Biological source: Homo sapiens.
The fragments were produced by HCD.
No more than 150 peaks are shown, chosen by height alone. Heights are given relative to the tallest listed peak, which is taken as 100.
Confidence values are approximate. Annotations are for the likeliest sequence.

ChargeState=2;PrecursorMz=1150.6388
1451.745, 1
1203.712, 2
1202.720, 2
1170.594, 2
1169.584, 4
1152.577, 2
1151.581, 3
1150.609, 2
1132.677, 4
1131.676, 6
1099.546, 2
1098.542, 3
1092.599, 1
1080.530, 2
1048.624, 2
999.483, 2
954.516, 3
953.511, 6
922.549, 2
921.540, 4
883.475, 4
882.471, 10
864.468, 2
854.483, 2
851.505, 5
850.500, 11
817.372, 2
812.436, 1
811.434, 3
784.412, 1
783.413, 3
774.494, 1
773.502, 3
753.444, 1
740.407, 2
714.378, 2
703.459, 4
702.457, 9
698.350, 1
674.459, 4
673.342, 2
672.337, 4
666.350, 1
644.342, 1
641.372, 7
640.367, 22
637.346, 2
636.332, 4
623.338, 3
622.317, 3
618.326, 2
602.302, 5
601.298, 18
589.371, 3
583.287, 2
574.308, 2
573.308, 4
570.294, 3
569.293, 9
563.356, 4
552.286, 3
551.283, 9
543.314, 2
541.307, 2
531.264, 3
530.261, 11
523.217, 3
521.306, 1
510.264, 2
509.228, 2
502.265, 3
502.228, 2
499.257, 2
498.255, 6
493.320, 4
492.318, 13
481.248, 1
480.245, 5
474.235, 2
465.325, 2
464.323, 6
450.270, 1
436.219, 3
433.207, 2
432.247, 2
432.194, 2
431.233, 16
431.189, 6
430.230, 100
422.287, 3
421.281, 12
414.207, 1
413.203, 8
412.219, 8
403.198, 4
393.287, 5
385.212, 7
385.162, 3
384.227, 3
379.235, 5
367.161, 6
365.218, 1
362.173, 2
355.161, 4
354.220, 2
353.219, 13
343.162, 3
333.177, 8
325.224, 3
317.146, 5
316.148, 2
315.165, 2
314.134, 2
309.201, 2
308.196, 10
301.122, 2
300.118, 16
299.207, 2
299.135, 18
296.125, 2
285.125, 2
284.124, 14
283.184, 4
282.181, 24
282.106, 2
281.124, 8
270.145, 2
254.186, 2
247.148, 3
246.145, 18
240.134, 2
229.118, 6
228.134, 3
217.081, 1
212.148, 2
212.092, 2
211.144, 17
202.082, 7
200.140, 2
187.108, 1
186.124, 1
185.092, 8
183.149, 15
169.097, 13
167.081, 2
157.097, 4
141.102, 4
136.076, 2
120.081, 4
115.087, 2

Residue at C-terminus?
L/I = leucine or isoleucine.

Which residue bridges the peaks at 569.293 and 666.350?
Observed difference: 97.057. Matching residue: proline (P). Residue mass: 97.053.

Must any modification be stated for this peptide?
None to report.

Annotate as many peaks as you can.
246.145 [y2 +NL] | 333.177 [y3 +S] | 430.230 [y4 +P] | 543.314 [y5 +I] | 640.367 [y6 +P] | 753.444 [y7 +L] | 850.500 [y8 +P] | 921.540 [y9 +A] | 1131.676 [y11 +PL] | 1202.720 [y12 +A] | 217.081 [b2 +SE] | 314.134 [b3 +P] | 498.255 [b5 +AL] | 569.293 [b6 +A] | 666.350 [b7 +P] | 999.483 [b10 +ADF] | 1098.542 [b11 +V] | 1169.584 [b12 +A] | 228.134 [y2-H2O] | 229.118 [y2-NH3] | 315.165 [y3-H2O] | 316.148 [y3-NH3] | 412.219 [y4-H2O] | 413.203 [y4-NH3] | 623.338 [y6-NH3] | 296.125 [b3-H2O] | 367.161 [b4-H2O] | 480.245 [b5-H2O] | 551.283 [b6-H2O] | 1080.530 [b11-H2O] | 240.134 [internal APA] | 281.124 [internal PSN-H2O] | 282.181 [internal PAL] | 284.124 [internal PAD] | 299.135 [internal PSN] | 308.196 [internal PLP] | 353.219 [internal PALA] | 355.161 [internal APAD] | 362.173 [internal DFV] | 379.235 [internal PLAP] | 421.281 [internal PLPI] | 431.189 [internal PADF] | 433.207 [internal ADFV] | 450.270 [internal PALAP] | 492.318 [internal PLAPL] | 521.306 [internal PALAPA] | 530.261 [internal PADFV] | 589.371 [internal PLAPLP] | 601.298 [internal PADFVA] | 120.081 [imm(F)] | 247.148 [y2 isotope] | 283.184 [internal PAL isotope] | 285.125 [internal PAD isotope] | 309.201 [internal PLP isotope] | 354.220 [internal PALA isotope] | 414.207 [y4-NH3 isotope] | 422.287 [internal PLPI isotope] | 431.233 [y4 isotope] | 432.194 [internal PADF isotope] | 481.248 [b5-H2O isotope] | 493.320 [internal PLAPL isotope] | 499.257 [b5 isotope] | 531.264 [internal PADFV isotope] | 552.286 [b6-H2O isotope] | 570.294 [b6 isotope] | 602.302 [internal PADFVA isotope] | 641.372 [y6 isotope] | 851.505 [y8 isotope] | 922.549 [y9 isotope] | 1099.546 [b11 isotope] | 1132.677 [y11 isotope] | 1170.594 [b12 isotope]

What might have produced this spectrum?
SEPALAPADFVAPLAPLPIPSNL
Reliability: 99%
Also possible: -